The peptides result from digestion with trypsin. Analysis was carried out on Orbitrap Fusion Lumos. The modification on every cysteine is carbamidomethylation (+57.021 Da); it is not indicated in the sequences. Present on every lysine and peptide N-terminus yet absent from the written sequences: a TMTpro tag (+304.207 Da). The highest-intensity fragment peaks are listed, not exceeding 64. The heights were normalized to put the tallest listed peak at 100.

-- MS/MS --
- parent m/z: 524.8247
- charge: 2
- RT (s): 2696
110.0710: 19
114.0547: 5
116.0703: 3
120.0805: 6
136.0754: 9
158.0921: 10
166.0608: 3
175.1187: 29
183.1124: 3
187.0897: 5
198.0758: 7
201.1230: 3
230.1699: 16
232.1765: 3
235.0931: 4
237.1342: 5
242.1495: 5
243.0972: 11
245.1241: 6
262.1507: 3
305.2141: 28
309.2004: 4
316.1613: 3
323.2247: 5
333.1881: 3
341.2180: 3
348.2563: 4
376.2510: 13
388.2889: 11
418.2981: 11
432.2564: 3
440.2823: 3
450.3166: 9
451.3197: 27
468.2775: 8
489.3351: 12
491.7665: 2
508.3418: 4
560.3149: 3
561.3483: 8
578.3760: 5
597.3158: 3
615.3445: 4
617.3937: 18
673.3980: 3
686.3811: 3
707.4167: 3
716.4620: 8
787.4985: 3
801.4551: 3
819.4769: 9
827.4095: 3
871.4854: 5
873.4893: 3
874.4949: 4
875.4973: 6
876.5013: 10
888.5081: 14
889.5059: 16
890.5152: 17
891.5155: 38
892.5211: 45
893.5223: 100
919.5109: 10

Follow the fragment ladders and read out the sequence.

A precursor at m/z 524.8247 with charge 2+ means a neutral mass of 1047.635 Da.

y series, read from the C-terminus, starting from water plus a proton (19.018):
y1 175.1187: +156.1009 = R
y2 262.1507: +87.0320 = S
y3 333.1881: +71.0374 = A
y4 432.2564: +99.0683 = V
y5 560.3149: +128.0585 = Q
y6 673.3980: +113.0831 = L/I
Gap from the last y ion to MH+: 375.24 = A with the terminal +304.21

The b ions, taken from the N-terminus, build up from a proton (1.007):
b1 376.2510: +375.2437 = A with the terminal +304.21
b2 489.3351: +113.0841 = L/I
b3 617.3937: +128.0586 = Q
b4 716.4620: +99.0683 = V
b5 787.4985: +71.0365 = A
From the final b ion to the whole peptide (MH+ minus water): 243.13 = a gap that fits R + S (order open)

With a calculated mass of 1047.636 Da, AIQVASR is the matched peptide. Caveat: nothing in these steps tells L from I.

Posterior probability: 99%
Fragment matches:
m/z 158.09: y1-NH3
m/z 175.12: y1
m/z 245.12: y2-NH3
m/z 262.15: y2
m/z 305.21: cleaved tag
m/z 316.16: y3-NH3
m/z 333.19: y3
m/z 348.26: a1
m/z 376.25: b1
m/z 432.26: y4
m/z 489.34: b2
m/z 560.31: y5
m/z 617.39: b3
m/z 673.40: y6
m/z 716.46: b4
m/z 787.50: b5